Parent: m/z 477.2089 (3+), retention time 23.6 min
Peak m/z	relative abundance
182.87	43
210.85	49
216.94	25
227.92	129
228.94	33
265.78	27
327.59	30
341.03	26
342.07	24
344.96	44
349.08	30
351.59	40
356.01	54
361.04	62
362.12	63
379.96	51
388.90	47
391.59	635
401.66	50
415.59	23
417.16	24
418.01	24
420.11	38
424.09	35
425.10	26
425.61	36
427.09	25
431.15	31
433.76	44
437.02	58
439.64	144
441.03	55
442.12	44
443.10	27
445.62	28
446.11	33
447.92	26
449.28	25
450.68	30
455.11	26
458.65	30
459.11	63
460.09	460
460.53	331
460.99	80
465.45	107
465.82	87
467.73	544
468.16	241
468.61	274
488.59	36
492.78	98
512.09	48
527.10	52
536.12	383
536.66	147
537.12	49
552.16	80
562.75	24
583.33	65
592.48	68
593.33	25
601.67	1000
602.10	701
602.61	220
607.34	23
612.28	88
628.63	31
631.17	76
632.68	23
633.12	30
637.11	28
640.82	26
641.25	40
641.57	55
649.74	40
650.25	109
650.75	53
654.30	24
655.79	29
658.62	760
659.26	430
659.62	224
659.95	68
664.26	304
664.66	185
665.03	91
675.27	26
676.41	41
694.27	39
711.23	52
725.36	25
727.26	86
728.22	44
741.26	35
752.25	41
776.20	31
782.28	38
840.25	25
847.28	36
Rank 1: INMSHASHDMMR
Est. probability: 99%
Could also be: none close
Theoretical neutral mass: 1428.6061 Da
Mass error: -0.8 ppm
Matched intensity: 27%
Bond coverage: 8 of 11
Measured neutral mass: 1428.605 Da
Order taken from the database: D9-R12
What each peak is:
552.16,y4
847.28,y7
492.78,y8++
536.12,y9++
601.67,y10++
658.62,y11++
227.92,b2
583.33,b5
654.30,b6
741.26,b7
439.64,b8++ or y11+++
650.25,y11-NH3++ or y11-H2O++

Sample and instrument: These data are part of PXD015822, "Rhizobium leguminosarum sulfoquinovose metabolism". Taxon: Rhizobium cf. leguminosarum. Recorded for this sample: material: whole cell lysate; treatment: sulfoquinovose. For digestion, trypsin was used. MS/MS on LTQ Orbitrap Elite, fragmentation by CID. Expect fragment mass errors of up to 0.5 m/z.